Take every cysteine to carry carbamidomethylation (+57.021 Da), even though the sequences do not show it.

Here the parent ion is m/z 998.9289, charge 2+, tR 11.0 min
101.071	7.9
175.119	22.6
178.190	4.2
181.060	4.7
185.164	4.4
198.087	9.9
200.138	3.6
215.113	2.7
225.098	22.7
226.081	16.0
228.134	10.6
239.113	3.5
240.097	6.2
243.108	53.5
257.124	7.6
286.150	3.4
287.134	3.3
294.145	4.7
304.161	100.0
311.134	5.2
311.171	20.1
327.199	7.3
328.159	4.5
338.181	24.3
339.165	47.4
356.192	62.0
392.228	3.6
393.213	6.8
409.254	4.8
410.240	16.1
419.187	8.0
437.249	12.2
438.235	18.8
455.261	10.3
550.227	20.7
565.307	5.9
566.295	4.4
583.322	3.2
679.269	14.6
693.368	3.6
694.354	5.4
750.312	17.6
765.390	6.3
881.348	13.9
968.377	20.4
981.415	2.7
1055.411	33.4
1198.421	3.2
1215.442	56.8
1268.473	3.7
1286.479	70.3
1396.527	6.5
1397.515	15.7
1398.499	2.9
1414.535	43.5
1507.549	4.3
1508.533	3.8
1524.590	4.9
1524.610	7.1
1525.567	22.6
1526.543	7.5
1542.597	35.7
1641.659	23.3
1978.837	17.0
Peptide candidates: {"QNLVQQACSSMAEMDER": 0.99}
PTMs: only the fixed ones
Molecular formula: C77H129N25O31S3
Explained intensity: 86%
Bond coverage: 15 of 16
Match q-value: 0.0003
Observed mass: 1995.843 Da
Annotated peaks:
  304.161 y(2)
  1286.479 y(11)
  356.192 b(3)
  1215.442 y(10)
  243.108 b(2)
  339.165 b(3)-NH3
  1414.535 y(12)
  1542.597 y(13)
  1055.411 y(9)
  338.181 b(3)-H2O
  1641.659 y(14)
  225.098 b(2)-H2O
  175.119 y(1)
  1525.567 y(13)-NH3
  550.227 y(4)
  968.377 y(8)
  438.235 b(4)-NH3
  750.312 y(6)
  226.081 b(2)-NH3
  1397.515 y(12)-NH3
  679.269 y(5)
  881.348 y(7)
  437.249 b(4)-H2O
  228.134 internal NL
  455.261 b(4)
  419.187 y(3)
  101.071 a(1)
  257.124 internal QQ
  1396.527 y(12)-H2O
  765.390 b(7)-NH3
  565.307 b(5)-H2O
  694.354 b(6)-NH3
  1524.590 y(13)-H2O
  328.159 internal QQA
  566.295 b(5)-NH3
  1268.473 y(11)-H2O
  693.368 b(6)-H2O
  200.138 internal NL-CO
  286.150 y(2)-H2O
  287.134 y(2)-NH3
  583.322 b(5)
  1198.421 y(10)-NH3
  215.113 a(2)

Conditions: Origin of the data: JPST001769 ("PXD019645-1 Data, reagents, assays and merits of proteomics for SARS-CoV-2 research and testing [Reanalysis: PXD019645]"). Digestion protease: trypsin. Note that the instrument was Orbitrap Fusion Lumos.